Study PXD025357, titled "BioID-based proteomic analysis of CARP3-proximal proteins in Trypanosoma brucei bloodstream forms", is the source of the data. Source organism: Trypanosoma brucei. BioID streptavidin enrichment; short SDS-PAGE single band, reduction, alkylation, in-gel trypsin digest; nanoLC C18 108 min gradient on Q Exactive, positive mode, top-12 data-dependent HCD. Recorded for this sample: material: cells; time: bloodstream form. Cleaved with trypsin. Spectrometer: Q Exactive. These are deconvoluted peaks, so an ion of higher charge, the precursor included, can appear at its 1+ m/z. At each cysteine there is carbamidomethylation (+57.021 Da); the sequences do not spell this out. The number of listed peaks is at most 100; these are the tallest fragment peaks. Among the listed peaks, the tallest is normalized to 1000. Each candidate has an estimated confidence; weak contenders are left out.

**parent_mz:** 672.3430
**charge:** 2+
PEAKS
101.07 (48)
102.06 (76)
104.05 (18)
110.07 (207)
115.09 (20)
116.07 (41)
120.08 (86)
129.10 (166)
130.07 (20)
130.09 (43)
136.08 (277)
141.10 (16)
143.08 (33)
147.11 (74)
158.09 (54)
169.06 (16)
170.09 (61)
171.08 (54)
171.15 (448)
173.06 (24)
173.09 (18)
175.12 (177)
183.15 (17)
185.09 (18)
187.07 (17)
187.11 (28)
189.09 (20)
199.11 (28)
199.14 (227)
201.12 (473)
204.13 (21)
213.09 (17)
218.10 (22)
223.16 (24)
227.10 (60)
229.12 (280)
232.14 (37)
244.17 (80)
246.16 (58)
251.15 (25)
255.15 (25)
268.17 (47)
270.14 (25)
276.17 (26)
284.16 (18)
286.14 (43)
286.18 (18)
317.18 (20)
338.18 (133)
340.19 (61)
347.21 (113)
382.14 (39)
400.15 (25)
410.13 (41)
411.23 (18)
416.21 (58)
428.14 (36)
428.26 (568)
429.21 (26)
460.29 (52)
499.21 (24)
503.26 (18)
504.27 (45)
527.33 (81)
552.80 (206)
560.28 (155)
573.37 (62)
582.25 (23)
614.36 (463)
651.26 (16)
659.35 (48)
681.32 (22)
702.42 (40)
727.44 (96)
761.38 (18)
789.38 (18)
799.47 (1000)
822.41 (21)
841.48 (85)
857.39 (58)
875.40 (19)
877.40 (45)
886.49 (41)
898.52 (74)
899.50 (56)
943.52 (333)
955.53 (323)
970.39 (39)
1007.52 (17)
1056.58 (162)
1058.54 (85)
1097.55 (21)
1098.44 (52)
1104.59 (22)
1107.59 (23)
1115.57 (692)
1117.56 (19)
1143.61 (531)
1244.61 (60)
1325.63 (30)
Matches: {"VEGDGSPELLATR": "99%"}
Modifications: none; Error: -1.0 ppm; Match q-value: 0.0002; Protein match: PSP1 C-terminal domain-containing protein (Tb10.6k15.1070, Q38A41); Location: 194-206; Species: Trypanosoma brucei; Neutral mass: 1342.671 Da; Residues whose order the peaks leave open: none
What each peak is:
y(1) 175.12
y(2) 276.17
y(3) 347.21
y(4) 460.29
y(5) 573.37
y(6) 702.42
y(7) 799.47
y(8) 886.49
y(9) 943.52
y(10) 1058.54
y(11) 1115.57
y(12) 1244.61
b(2) 229.12
b(3) 286.14
y(1)-NH3 158.09
y(11)-H2O 1097.55
a(2) 201.12
internal LAT-H2O 268.17
internal LAT 286.18
internal PEL 340.19
immonium E 102.06